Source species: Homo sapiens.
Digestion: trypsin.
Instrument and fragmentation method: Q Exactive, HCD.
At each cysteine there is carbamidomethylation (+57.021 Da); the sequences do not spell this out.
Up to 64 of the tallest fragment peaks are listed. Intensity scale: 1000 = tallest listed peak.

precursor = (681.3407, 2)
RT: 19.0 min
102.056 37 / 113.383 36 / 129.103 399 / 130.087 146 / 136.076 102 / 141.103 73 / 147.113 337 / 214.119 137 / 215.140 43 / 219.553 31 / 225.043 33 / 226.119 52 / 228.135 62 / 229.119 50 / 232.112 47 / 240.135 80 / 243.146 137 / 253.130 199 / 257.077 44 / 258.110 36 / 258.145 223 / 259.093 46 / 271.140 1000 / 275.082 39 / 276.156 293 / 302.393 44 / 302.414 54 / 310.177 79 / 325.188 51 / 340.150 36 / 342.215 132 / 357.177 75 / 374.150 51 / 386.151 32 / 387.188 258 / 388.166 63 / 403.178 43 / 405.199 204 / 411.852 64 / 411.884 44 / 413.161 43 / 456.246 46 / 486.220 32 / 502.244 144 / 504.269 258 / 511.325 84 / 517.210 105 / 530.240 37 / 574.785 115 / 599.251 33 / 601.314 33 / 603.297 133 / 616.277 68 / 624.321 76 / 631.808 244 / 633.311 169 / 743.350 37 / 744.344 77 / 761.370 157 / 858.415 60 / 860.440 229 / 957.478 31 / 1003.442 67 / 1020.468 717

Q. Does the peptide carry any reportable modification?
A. Yes. The peptide carries the following: a diglycine remnant of ubiquitin on K2.

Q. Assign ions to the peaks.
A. y1 (147.113), y2 (276.156), y3 (405.199), y4 (504.269), y5 (633.311), y6 (761.370), y7 (860.440), y8 (1020.468), y9 2+ (631.808), b2 (342.215), b3 (502.244), b4 (601.314), b6 (858.415), b7 (957.478), y1-H2O (129.103), y1-NH3 (130.087), y2-H2O (258.145), y3-H2O (387.188), y6-NH3 (744.344), y8-NH3 (1003.442), b2-NH3 (325.188), VQ internal (228.135), EV internal (229.119), QE internal (258.110), EE internal (259.093), VQE internal (357.177), CVQ internal (388.166), K(gg)C internal (403.178), VQEV internal (456.246), QEVE internal (486.220), CVQE internal (517.210), imm. E (102.056)

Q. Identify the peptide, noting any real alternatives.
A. VK(gg)CVQEVEEK (confidence 99%)

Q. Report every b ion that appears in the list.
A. b2, b3, b4, b6 and b7.

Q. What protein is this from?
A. Programmed cell death protein 7 (PDCD7, Q8N8D1), residues 279 to 288.

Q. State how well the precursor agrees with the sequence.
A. The calculated m/z comes out at 681.3401, for an error of +0.9 ppm.